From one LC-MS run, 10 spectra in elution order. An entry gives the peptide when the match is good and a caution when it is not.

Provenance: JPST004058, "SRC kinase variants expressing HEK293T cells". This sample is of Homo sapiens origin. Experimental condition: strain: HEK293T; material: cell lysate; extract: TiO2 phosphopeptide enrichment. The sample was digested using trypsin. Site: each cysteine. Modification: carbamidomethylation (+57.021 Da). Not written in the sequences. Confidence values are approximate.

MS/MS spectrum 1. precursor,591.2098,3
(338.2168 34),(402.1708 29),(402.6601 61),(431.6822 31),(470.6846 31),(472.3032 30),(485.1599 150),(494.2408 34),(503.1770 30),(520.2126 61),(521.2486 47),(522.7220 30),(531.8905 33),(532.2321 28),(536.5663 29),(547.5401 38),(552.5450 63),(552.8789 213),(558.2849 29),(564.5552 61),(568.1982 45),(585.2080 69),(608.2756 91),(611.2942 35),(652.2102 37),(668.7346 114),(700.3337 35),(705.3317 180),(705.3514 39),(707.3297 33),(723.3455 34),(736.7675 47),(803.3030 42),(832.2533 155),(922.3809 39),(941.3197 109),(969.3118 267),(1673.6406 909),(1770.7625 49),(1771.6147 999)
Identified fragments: prec+ = 1771.6147 | b7+ = 969.3118 | y7-H3PO4+ = 705.3317 | b6+ = 832.2533 | b7++ = 485.1599 | b12-H3PO4++ = 668.7346 | a7+ = 941.3197 | y6-H3PO4+ = 608.2756 | prec-H2O+++ = 585.2080 | y5-H3PO4+ = 521.2486 | b9-H2O++ = 568.1982 | y7+ = 803.3030 | y8++ = 470.6846
Sequence: DRDY(ph)SDHPSGGS(ph)YR [possible]; alternatively DRDY(ph)SDHPS(ph)GGSYR [possible]
The site of the modification is ambiguous.

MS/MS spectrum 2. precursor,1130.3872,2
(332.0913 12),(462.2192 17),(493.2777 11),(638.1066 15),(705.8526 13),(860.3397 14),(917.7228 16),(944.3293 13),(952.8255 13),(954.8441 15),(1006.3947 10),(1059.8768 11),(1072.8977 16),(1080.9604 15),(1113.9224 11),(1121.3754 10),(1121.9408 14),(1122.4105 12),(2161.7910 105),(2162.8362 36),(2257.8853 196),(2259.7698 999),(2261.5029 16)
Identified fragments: prec+ = 2259.7698 | y4+ = 462.2192 | y8-NH3+ = 860.3397 | y17-H3PO4++ = 952.8255 | y9+ = 1006.3947 | prec-H2O++ = 1121.3754
Sequence: TGVTS(ph)TSDS(ph)EEEGDDQEGEK [unlikely]; alternatively TGVTS(ph)TS(ph)DSEEEGDDQEGEK [unlikely]; alternatively TGVTSTS(ph)DS(ph)EEEGDDQEGEK [unlikely]; alternatively TGVT(ph)STSDS(ph)EEEGDDQEGEK [unlikely]
The site of the modification is ambiguous.

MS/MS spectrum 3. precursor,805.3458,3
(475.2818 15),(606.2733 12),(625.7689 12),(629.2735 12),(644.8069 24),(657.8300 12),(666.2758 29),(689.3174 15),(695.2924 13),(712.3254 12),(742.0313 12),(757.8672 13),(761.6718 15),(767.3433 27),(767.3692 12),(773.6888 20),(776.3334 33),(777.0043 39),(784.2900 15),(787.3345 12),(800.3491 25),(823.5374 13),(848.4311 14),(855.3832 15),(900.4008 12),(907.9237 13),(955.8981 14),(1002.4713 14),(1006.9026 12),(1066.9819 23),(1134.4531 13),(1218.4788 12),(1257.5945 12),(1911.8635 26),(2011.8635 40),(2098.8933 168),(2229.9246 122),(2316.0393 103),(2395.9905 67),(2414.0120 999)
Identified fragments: prec+ = 2414.0120 | y19+ = 2098.8933 | y20+ = 2229.9246 | y18+ = 2011.8635 | y21+++ = 776.3334 | y12-H3PO4++ = 644.8069 | y15++ = 855.3832 | y4+ = 475.2818 | y17++ = 955.8981 | b21++ = 1134.4531
Sequence: SPMSTNSSVHTGS(ph)DVEQDAEKK [possible]; alternatively SPMSTNSSVHT(ph)GSDVEQDAEKK [unlikely]; alternatively SPMSTNSS(ph)VHTGSDVEQDAEKK [unlikely]
The site of the modification is ambiguous.

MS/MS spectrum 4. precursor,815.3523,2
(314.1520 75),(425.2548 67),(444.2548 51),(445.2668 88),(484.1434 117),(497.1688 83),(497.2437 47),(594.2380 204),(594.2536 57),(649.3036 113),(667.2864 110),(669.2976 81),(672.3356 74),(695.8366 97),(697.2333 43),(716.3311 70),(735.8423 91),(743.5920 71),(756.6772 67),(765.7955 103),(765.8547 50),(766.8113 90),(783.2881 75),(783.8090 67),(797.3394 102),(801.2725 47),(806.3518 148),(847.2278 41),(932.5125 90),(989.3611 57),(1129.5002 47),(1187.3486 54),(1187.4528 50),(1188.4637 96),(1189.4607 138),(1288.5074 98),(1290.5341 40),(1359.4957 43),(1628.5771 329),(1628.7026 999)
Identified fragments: y10++ = 594.2380 | prec-H2O++ = 806.3518 | y11+ = 1288.5074 | y8+ = 989.3611 | y10+ = 1187.4528 | y6+ = 801.2725
Sequence: EVLTPTSTS(ph)DNETR [possible]; alternatively EVLTPTSTSDNET(ph)R [unlikely]
The site of the modification is ambiguous.

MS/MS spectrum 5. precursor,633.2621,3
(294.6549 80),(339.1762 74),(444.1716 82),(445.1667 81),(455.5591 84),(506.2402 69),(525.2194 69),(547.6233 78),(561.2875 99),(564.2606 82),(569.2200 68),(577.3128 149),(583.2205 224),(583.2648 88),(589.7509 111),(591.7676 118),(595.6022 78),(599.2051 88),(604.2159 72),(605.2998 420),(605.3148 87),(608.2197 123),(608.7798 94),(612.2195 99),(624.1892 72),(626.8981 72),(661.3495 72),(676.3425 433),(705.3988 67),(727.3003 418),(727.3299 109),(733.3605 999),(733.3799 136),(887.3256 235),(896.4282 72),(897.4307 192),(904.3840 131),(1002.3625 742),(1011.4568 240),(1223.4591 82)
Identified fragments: b7+ = 733.3605 | y8+ = 1002.3625 | b6+ = 676.3425 | b5+ = 605.2998 | y6+ = 727.3003 | b9+ = 1011.4568 | y7+ = 887.3256 | y9++ = 583.2205 | a5+ = 577.3128 | y8-H3PO4+ = 904.3840 | y7++ = 444.1716 | b3-H2O+ = 339.1762 | b8+ = 896.4282 | b9++ = 506.2402
Sequence: RAETFAGYDCTNS(ph)PTK [likely]; alternatively RAETFAGYDCTNSPT(ph)K [unlikely]
The site of the modification is ambiguous.

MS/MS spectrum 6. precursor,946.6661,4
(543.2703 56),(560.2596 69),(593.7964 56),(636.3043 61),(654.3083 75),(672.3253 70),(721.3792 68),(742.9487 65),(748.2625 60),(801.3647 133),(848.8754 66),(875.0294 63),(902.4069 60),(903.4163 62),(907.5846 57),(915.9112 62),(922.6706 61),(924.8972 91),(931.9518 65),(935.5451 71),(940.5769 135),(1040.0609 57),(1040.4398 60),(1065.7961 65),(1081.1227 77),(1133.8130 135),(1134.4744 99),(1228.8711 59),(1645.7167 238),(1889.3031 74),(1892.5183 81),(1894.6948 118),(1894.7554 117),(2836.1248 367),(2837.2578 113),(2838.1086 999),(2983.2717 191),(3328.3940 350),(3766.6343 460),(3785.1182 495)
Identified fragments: y30+ = 3328.3940 | y14+ = 1645.7167 | y27+ = 2983.2717 | y31+++ = 1133.8130 | b8+ = 801.3647 | y29+++ = 1081.1227 | b7-H2O+ = 654.3083 | b9+ isotope = 903.4163 | b9+ = 902.4069 | b6+ = 543.2703
Sequence: VGVEASEETPQTSSSSARPGT(ph)PSDHQSQEASQFER [unlikely]; alternatively VGVEASEETPQTS(ph)SSSARPGTPSDHQSQEASQFER [unlikely]; alternatively VGVEASEETPQTSS(ph)SSARPGTPSDHQSQEASQFER [unlikely]; alternatively VGVEASEETPQTSSS(ph)SARPGTPSDHQSQEASQFER [unlikely]
The site of the modification is ambiguous.

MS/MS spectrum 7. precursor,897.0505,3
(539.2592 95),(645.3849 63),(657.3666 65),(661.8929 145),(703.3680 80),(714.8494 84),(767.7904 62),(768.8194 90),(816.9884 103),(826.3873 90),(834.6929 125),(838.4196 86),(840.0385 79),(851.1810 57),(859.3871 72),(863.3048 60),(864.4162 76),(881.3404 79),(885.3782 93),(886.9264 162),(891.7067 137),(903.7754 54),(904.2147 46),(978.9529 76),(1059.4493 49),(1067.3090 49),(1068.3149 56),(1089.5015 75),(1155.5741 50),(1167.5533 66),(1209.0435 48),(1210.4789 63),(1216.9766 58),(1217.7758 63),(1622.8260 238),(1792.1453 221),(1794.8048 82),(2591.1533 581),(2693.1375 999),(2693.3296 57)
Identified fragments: y15+ = 1622.8260 | y7+ = 703.3680 | b12++ = 767.7904 | b8+ isotope = 1068.3149 | y11+ = 1155.5741 | b8+ = 1067.3090 | b19-H3PO4++ = 1059.4493 | b22-H3PO4++ = 1209.0435
Sequence: TRS(ph)WDSSS(ph)PVDRPEPEAASPTTR [unlikely]; alternatively TRSWDS(ph)SS(ph)PVDRPEPEAASPTTR [unlikely]; alternatively TRSWDSS(ph)S(ph)PVDRPEPEAASPTTR [unlikely]; alternatively T(ph)RSWDSSS(ph)PVDRPEPEAASPTTR [unlikely]
The site of the modification is ambiguous.

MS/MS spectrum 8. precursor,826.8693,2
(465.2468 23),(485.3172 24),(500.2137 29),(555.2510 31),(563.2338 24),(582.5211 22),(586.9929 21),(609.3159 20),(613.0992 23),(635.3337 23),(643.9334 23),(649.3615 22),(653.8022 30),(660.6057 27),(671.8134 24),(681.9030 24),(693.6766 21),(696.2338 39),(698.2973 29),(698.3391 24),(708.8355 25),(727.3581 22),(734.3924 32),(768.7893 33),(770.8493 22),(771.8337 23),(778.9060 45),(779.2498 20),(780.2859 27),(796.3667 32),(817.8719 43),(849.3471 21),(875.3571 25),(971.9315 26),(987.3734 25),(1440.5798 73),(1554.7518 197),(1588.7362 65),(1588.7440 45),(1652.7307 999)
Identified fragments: prec+ = 1652.7307 | y11+ = 1440.5798 | prec-H2O++ = 817.8719 | y11-H3PO4++ = 671.8134 | b4+ = 465.2468
Sequence: LVHDS(ph)LEDLQM(ox)TR [unlikely]; alternatively LVHDSLEDLQM(ox)T(ph)R [unlikely]
The site of the modification is ambiguous.

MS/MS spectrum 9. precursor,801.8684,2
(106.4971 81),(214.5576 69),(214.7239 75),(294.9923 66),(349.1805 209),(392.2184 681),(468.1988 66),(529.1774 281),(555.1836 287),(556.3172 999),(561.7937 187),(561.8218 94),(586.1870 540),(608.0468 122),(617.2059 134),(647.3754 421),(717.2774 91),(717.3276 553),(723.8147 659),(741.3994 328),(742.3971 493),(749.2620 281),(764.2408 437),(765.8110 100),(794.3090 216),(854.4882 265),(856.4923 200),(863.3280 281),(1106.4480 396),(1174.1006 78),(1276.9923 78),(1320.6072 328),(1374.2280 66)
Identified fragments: y5+ = 556.3172 | y12++ = 723.8147 | b5+ = 586.1870 | y7+ = 741.3994 | b4+ = 529.1774 | b6+ = 749.2620 | y8+ = 854.4882
Sequence: VGEY(ph)GYLGQPNAVR [probable]
Elemental formula: C68H104N19O24P

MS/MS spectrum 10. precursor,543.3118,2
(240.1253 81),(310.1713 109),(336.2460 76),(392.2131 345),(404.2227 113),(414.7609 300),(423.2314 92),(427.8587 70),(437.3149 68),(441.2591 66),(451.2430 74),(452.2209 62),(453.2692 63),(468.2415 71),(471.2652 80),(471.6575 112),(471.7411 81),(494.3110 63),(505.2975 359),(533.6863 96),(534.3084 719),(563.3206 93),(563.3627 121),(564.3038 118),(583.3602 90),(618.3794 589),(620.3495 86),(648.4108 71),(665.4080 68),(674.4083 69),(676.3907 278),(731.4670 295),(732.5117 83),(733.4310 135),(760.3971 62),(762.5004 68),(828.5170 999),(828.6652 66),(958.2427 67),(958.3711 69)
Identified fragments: y8+ = 828.5170 | prec-H2O++ = 534.3084 | y6+ = 618.3794 | y5+ = 505.2975 | y4+ = 392.2131 | y8++ = 414.7609 | y7+ = 731.4670 | b7-H2O+ = 733.4310 | b5-NH3+ = 564.3038 | b5-H2O+ = 563.3206 | b4+ = 468.2415 | int. EPLL = 453.2692
Sequence: QEPLLIGSTK [confident]
Elemental formula: C48H84N12O16